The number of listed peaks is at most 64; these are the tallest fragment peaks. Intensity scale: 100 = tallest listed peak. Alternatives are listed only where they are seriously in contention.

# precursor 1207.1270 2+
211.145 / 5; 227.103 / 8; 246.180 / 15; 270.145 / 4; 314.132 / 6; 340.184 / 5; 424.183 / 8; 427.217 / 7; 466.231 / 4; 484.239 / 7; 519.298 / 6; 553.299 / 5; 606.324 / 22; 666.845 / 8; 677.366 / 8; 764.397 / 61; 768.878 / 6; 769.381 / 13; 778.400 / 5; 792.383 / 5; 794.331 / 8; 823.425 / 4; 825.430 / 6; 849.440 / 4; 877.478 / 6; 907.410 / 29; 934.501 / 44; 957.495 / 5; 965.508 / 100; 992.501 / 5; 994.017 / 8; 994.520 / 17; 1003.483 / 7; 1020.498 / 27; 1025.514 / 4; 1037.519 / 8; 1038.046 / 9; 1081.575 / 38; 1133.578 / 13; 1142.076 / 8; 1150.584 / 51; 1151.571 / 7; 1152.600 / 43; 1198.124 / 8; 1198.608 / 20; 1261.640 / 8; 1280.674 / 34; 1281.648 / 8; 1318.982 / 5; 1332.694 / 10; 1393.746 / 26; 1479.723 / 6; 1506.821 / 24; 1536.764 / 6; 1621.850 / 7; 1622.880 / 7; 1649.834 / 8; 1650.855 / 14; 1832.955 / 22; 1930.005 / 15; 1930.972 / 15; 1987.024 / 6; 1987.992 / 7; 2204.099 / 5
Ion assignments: y2+ +VK = 246.180, y4+ +C(+57.02)I = 519.298, y5+ +S = 606.324, y6+ +A = 677.366, y7+ +S = 764.397, y8+ +I = 877.478, y9+ +G = 934.501, y10+ +F = 1081.575, y11+ +A = 1152.600, y12+ +Q = 1280.674, y13+ +L = 1393.746, y14+ +L = 1506.821, y15+ +D = 1621.850, y17+ +PN = 1832.955, y18+ +P = 1930.005, y18++ = 965.508, y19+ +G = 1987.024, y19++ = 994.017, y20++ +S = 1037.519, y22++ +PE = 1150.584, b2+ +IP = 211.145, b3+ +E = 340.184, b4+ +S = 427.217, b5+ +G = 484.239, b8+ +PPN = 792.383, b9+ +D = 907.410, b10+ +L = 1020.498, b11+ +L = 1133.578, b12+ +Q = 1261.640, b13+ +A = 1332.694, b14+ +F = 1479.723, b15+ +G = 1536.764, b16+ +I = 1649.834, y22-NH3++ = 1142.076, b5-H2O+ = 466.231, b10-NH3+ = 1003.483, a10+ = 992.501, parent-H2O++ = 1198.124, parent-NH3++ = 1198.608, internal-PE = 227.103, internal-PES = 314.132, internal-PPND = 424.183, internal-PNDLL = 553.299, y19++ isotope = 994.520
Proposed peptide: IPESGPPNDLLQAFGISASC(+57.02)IVK
P(correct): 0.99
Competing matches: none found
Formula: C107H173N27O34S | Calculated monoisotopic mass: 2412.2359 Da | Precursor mass error: +1.5 ppm | Explained intensity: 84% | Bond coverage: 19 of 22 | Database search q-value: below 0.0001 | Protein's organism: Nematostella vectensis | Observed mass: 2412.239 Da

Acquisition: The sample was sourced from Nematostella vectensis. The peptides come from proteins digested with trypsin. Spectra were acquired by HCD fragmentation; the instrument was Q Exactive.